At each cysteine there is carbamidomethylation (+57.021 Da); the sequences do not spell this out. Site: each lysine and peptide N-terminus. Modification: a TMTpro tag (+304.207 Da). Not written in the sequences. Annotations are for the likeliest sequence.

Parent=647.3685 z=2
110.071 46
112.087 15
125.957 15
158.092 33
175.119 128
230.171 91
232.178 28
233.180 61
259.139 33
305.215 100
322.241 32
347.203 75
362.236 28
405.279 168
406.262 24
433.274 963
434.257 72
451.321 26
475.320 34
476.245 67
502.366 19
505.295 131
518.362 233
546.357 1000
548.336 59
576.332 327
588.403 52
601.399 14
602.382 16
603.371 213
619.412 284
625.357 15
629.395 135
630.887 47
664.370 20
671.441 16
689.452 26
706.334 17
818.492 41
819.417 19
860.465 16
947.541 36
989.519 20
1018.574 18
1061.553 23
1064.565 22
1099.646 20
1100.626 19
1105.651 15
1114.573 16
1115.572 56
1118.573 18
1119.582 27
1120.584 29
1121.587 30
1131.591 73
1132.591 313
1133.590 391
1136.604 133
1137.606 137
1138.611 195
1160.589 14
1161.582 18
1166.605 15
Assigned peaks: 175.119 (y1), 347.203 (y3), 476.245 (y4), 706.334 (y6), 819.417 (y7), 362.236 (b1), 475.320 (b2), 588.403 (b3), 689.452 (b4), 818.492 (b5), 947.541 (b6), 1018.574 (b7), 158.092 (y1-NH3), 259.139 (y2-NH3), 671.441 (b4-H2O), 112.087 (Imm-R-NH3), 305.215 (tag ion)
Sequences that fit:
* GLLTEEATR - 90%
Modifications: only the fixed ones; Calculated mass: 1292.7261 Da; Mass error: -2.8 ppm; Bonds covered: 8 of 8; Order not shown by the fragments: none

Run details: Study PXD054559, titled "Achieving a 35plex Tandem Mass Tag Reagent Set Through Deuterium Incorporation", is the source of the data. Sample species: Homo sapiens. Recorded for this sample: material: cells. The protease here was trypsin. Precursor fragmentation: HCD.